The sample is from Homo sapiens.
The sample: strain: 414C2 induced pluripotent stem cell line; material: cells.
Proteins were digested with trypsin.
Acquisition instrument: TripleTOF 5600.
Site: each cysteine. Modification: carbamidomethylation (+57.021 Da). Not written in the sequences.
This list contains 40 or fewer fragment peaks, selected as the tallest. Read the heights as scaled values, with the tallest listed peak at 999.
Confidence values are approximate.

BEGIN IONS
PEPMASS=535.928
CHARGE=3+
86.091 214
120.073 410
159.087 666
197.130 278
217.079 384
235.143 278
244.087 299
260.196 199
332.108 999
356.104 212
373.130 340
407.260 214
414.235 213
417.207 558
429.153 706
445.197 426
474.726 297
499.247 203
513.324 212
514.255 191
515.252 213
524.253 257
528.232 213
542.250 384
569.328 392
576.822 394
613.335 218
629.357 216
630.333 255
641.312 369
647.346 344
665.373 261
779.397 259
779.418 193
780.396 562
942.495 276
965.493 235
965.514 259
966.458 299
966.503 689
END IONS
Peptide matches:
- TDDIPVWDQEFLK [99%]
Molecular formula: C74H108N16O24 | Theoretical neutral mass: 1604.7722 Da | Share of listed intensity explained: 30% | Cleavages seen: 8 of 12 | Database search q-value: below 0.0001 | Source protein: S-phase kinase-associated protein 1 (SKP1, P63208) | Location: 82-94 | Protein's organism: Homo sapiens | Measured neutral mass: 1604.762 Da
Fragment annotation: {"260.196": "y2", "407.260": "y3", "779.397": "y6", "217.079": "b2", "332.108": "b3", "445.197": "b4", "542.250": "b5", "641.312": "b6", "647.346": "y5-NH3", "474.726": "y7-NH3^2", "524.253": "y8-NH3^2"}